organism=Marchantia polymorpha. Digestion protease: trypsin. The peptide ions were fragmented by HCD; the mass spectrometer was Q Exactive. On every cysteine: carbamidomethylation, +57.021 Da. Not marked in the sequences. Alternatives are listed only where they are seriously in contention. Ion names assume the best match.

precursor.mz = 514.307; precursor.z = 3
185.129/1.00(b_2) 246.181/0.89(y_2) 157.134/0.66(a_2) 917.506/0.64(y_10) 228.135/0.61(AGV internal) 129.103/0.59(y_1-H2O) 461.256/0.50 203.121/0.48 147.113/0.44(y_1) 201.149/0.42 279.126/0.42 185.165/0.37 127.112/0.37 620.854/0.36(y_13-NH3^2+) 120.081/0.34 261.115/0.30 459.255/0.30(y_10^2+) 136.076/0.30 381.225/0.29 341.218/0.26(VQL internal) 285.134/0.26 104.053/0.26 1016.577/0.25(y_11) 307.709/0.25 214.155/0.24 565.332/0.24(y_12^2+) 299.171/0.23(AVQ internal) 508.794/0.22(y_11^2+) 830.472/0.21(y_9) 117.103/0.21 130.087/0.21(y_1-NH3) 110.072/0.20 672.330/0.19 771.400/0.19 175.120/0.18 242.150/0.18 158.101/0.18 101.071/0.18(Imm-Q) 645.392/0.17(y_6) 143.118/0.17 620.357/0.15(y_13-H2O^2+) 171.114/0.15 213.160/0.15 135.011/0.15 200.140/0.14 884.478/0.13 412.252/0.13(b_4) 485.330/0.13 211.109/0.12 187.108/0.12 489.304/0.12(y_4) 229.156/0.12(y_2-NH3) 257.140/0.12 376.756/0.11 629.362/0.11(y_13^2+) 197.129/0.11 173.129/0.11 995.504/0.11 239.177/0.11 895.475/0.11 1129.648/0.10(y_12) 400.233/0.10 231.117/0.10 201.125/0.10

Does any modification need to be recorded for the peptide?
None.

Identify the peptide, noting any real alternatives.
#1 LAVQLVSGGAGVKDVK, 99%

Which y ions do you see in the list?
y1, y2, y4, y6, y9, y10, y11, y12 and y13.

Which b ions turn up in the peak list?
b2 and b4.